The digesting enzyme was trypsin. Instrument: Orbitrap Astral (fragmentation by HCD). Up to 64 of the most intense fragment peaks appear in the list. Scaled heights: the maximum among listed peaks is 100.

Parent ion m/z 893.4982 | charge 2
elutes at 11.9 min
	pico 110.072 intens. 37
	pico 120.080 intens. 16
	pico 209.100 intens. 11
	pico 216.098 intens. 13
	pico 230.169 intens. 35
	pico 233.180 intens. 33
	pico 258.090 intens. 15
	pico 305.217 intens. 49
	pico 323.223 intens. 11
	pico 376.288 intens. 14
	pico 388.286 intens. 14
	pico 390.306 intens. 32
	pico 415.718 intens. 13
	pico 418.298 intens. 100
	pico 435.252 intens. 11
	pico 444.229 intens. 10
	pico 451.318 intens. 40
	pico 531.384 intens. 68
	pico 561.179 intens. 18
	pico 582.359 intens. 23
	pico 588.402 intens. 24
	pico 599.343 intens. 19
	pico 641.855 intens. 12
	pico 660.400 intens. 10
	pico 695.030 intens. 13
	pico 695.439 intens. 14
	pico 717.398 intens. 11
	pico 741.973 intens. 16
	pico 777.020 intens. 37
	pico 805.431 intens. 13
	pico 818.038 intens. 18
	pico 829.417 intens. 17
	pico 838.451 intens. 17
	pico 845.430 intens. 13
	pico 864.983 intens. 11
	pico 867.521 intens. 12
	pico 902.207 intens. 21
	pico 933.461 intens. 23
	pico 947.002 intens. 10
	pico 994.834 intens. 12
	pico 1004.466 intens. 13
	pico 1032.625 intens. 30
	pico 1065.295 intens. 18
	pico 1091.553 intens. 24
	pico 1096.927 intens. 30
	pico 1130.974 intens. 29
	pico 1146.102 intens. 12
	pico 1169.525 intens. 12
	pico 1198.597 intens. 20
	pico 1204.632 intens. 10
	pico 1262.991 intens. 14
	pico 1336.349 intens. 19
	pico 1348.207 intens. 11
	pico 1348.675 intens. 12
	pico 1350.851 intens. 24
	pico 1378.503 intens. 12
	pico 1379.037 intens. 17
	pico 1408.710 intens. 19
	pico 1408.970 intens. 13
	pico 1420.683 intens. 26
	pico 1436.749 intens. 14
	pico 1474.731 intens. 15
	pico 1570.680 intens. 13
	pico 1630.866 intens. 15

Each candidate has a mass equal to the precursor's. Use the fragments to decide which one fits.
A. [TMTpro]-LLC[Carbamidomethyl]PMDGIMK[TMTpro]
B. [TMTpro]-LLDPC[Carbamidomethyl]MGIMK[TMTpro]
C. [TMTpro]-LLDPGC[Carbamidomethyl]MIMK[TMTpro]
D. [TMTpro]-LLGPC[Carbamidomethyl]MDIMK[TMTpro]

D, which is [TMTpro]-LLGPC[Carbamidomethyl]MDIMK[TMTpro].

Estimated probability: 99%
Fragment matches: 418.298 is b1, 531.384 is b2, 451.318 is y1, 390.306 is a1, 1091.553 is b7, 588.402 is b3, 582.359 is y2, 1198.597 is y7, 695.439 is y3, 1204.632 is b8